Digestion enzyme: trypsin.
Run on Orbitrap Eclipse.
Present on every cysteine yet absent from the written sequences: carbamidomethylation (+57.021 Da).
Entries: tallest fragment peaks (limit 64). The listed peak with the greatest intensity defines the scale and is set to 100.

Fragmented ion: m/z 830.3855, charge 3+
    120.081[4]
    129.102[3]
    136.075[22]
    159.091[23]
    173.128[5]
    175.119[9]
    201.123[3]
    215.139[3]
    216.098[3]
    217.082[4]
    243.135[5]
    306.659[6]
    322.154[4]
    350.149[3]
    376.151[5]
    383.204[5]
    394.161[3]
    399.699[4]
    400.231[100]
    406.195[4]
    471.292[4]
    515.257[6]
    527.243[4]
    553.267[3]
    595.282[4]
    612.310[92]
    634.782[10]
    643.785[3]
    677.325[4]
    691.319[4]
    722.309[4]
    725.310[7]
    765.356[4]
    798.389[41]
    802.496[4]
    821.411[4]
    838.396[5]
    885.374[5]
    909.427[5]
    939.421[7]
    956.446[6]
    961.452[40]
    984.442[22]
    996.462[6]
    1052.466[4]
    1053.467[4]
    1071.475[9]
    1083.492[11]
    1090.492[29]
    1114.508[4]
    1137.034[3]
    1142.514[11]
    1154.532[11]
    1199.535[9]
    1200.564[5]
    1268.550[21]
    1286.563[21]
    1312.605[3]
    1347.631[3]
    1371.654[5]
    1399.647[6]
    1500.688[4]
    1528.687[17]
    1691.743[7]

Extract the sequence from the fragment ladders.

The precursor sits at m/z 830.3855 with charge 3+, so the neutral mass is 2488.135 Da.

y-ion ladder, read starting at the C-terminus, from H2O plus a proton (19.018):
y1 175.119: +156.101 = R
y3 400.231: +225.112 = a gap (could be P + Q, in either order)
y4 515.257: +115.026 = D
y5 612.310: +97.053 = P
y6 798.389: +186.079 = W
y7 961.452: +163.063 = Y
y8 1090.492: +129.040 = E
y? 1347.631: +257.139 = a gap (could be E + K, or R + T, in either order)
The gap from the last y ion to the whole peptide (MH+) is 1141.51, which corresponds to an unread stretch

Start at 1.007 (a proton) and follow the b series from the N-terminus:
b2 217.082: +216.075 = a gap (could be D + T, or E + S, in either order)
b? 722.309: +505.227 = an unread stretch
b? 885.374: +163.065 = Y
b? 984.442: +99.068 = V
b? 1071.475: +87.033 = S
b? 1142.514: +71.039 = A
b? 1199.535: +57.021 = G
b? 1286.563: +87.028 = S
b? 1399.647: +113.084 = L/I
b? 1528.687: +129.040 = E
b? 1691.743: +163.056 = Y

These singly charged ions give only part of the sequence: [gap 216.075][gap 505.227]YVSAGSLEYWPD[gap 225.112]R. Read L as L or I.

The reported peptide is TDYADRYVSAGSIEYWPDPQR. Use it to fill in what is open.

216.075 = TD (calculated 216.075)
505.227 = YADR (calculated 505.228)
225.112 = PQ (calculated 225.111)
Calculated mass 2488.130 Da; observed 2488.135 Da.

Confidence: confident, 99%
Fragment annotation: immonium Y (136.08); immonium W (159.09); int SI-CO (173.13); y1 (175.12); int SI (201.12); int IE-CO (215.14); int SAG (216.10); b2 (217.08); int IE (243.14); y5²⁺ (306.66); int YW-CO (322.15); int YW (350.15); y3-NH3 (383.20); y6²⁺ (399.70); y3 (400.23); int IEY (406.20); y4 (515.26); y5-NH3 (595.28); y5 (612.31); b12-H2O²⁺ (634.78); b12²⁺ (643.79); b13-H2O²⁺ (691.32); b6 (722.31); y6 (798.39); b7 (885.37); b16²⁺ (939.42); a8 (956.45); y7 (961.45); b8 (984.44); b9-H2O (1053.47); b9 (1071.48); y8 (1090.49); y19²⁺ (1137.03); b10 (1142.51); b11 (1199.54); b12-H2O (1268.55); b12 (1286.56); y11 (1347.63); a13 (1371.65); b13 (1399.65); a14 (1500.69); b14 (1528.69); b15 (1691.74)